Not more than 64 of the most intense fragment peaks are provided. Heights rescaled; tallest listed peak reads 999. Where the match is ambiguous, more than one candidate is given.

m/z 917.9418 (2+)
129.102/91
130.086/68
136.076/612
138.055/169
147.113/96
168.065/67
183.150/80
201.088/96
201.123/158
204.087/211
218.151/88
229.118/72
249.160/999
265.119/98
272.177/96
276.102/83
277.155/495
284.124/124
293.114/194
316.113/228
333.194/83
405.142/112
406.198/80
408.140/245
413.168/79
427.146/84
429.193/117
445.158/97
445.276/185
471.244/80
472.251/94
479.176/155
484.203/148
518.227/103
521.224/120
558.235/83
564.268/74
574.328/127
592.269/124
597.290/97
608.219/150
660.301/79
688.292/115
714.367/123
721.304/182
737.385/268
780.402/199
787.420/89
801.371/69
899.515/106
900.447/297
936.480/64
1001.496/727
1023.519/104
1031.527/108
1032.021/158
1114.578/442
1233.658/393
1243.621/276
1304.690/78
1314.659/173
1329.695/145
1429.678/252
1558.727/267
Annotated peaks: y(1) +K (147.113), y(2) +A (218.151), y(4) +NL (445.276), y(6) +YE (737.385), y(7) +Y (900.447), y(8) +T (1001.496), y(9) +I (1114.578), y(10) +E (1243.621), y(11) +A (1314.659), y(12) +D (1429.678), y(13) +E (1558.727), b(2) +IY (277.155), b(3) +E (406.198), b(4) +D (521.224), b(6) +AE (721.304), y(1)-H2O (129.102), y(1)-NH3 (130.086), y(2)-NH3 (201.123), a(2) (249.160), AE internal (201.088), TY internal (265.119), YE internal (293.114), EDA internal (316.113), YED internal (408.140), EDAE internal (445.158), YEDA internal (479.176), imm. Y (136.076)
What it could be:
#1 IYEDAEITYYENLAK - 0.99
Elemental formula: C84H123N17O29
Theoretical neutral mass: 1833.8673 Da
Precursor mass error: +1.0 ppm
Explained intensity: 62%
Cleavages seen: 11 of 14
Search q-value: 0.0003
From protein: Elongation factor 1-delta (PSYICH_LOCUS4409, A0A9P0CMZ4)
Residues: 15-29

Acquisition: Sample species: Psylliodes chrysocephalus. Recorded for this sample: material: whole body, adult females (pool of 4). Enzyme used for proteolysis: trypsin. Fragment spectra were generated by HCD and measured on Q Exactive.